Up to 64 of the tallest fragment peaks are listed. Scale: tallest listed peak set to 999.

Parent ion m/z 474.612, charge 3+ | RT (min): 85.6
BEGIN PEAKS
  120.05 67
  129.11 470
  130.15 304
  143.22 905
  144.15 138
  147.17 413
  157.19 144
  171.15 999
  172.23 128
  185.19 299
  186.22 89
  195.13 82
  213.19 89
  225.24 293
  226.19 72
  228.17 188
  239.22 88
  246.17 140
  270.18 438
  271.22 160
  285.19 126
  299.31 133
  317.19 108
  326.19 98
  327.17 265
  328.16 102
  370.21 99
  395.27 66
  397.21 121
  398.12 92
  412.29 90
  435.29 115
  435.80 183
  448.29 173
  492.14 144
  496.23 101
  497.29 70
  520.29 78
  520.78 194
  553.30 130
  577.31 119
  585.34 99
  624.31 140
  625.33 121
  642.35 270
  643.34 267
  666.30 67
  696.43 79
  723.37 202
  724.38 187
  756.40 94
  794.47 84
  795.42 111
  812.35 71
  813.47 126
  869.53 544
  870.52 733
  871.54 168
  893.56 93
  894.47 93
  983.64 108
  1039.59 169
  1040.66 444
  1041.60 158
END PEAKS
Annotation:
- y(1) +K, 147.17
- y(2) +V, 246.17
- y(3) +A, 317.19
- y(4) +M, 448.29
- y(5) +H, 585.34
- y(6) +G, 642.35
- y(8) +GL, 812.35
- y(9) +G, 869.53
- y(9)^2, 435.29
- y(10)^2 +L, 492.14
- y(11) +G, 1039.59
- y(11)^2, 520.78
- y(12)^2 +I, 577.31
- b(2) +IG, 171.15
- b(3) +V, 270.18
- y(1)-18, 129.11
- y(2)-18, 228.17
- y(6)-18, 624.31
- y(8)-17, 795.42
- a(2), 143.22
- b(6) or b(12)^2, 553.30
Ranked matches:
  IGVIGLGGLGHMAVK, probability 99%
Modifications: none | Formula: C64H112N18O16S | Monoisotopic mass: 1420.8224 Da | Bond coverage: 12 of 14 | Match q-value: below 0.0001 | Precursor neutral mass: 1420.814 Da | Order not shown by the fragments: I1-G2, G8-L9

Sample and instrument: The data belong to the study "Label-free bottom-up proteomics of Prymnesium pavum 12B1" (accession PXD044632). The sample was taken from Prymnesium parvum. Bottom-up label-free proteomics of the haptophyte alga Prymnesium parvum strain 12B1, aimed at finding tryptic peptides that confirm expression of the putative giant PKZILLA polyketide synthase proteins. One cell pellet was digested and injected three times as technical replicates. The peptides come from proteins digested with trypsin. MS/MS on Orbitrap Fusion, fragmentation by HCD. Fragment masses are of low resolution, good to about 0.5 m/z.